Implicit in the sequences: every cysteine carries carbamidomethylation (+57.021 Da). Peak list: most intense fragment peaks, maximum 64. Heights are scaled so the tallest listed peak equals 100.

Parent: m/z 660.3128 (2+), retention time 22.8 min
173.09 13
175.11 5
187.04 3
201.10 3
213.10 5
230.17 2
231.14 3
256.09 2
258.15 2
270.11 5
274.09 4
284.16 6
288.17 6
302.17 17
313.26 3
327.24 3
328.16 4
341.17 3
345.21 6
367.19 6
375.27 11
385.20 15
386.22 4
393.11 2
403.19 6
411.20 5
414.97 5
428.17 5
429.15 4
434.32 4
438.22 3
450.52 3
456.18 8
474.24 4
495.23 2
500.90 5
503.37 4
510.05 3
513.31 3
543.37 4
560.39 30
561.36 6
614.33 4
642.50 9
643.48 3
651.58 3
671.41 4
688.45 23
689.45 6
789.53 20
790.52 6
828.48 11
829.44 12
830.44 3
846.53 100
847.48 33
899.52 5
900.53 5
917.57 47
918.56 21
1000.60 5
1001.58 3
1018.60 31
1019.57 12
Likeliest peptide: DGETAGTQGQSLR (secure)
Modified residues: none; Chemical formula: C51H86N18O23; Mass error: -0.2 ppm; Explained intensity: 81%; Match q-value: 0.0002; Precursor neutral mass: 1318.611 Da; Residues whose order the peaks leave open: D1-G2
Peak annotations:
| m/z | ion |
|---|---|
| 175.11 | y1+ |
| 288.17 | y2+ |
| 375.27 | y3+ |
| 503.37 | y4+ |
| 560.39 | y5+ |
| 688.45 | y6+ |
| 789.53 | y7+ |
| 846.53 | y8+ |
| 917.57 | y9+ |
| 1018.60 | y10+ |
| 173.09 | b2+ |
| 302.17 | b3+ |
| 403.19 | b4+ |
| 474.24 | b5+ |
| 543.37 | y5-NH3+ |
| 671.41 | y6-NH3+ |
| 828.48 | y8-H2O+ |
| 829.44 | y8-NH3+ |
| 899.52 | y9-H2O+ |
| 900.53 | y9-NH3+ |
| 1000.60 | y10-H2O+ |
| 284.16 | b3-H2O+ |
| 385.20 | b4-H2O+ |
| 456.18 | b5-H2O+ |
| 513.31 | b6-H2O+ |
| 614.33 | b7-H2O+ |
| 274.09 | a3+ |
| 386.22 | b4-H2O+ isotope |
| 561.36 | y5+ isotope |
| 689.45 | y6+ isotope |
| 790.52 | y7+ isotope |
| 830.44 | y8-NH3+ isotope |
| 847.48 | y8+ isotope |
| 918.56 | y9+ isotope |
| 1019.57 | y10+ isotope |

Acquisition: The sample: organism: enrichment culture (Acetobacterium wieringae and Comamonas sp.); material: cells; medium: H2/bicarbonate minimal medium; treatment: isoprene; time: 10 days. The sample was digested using trypsin. For these measurements the instrument was Orbitrap Fusion Lumos and fragmentation was done by HCD. Fragment masses are of low resolution, good to about 0.5 m/z.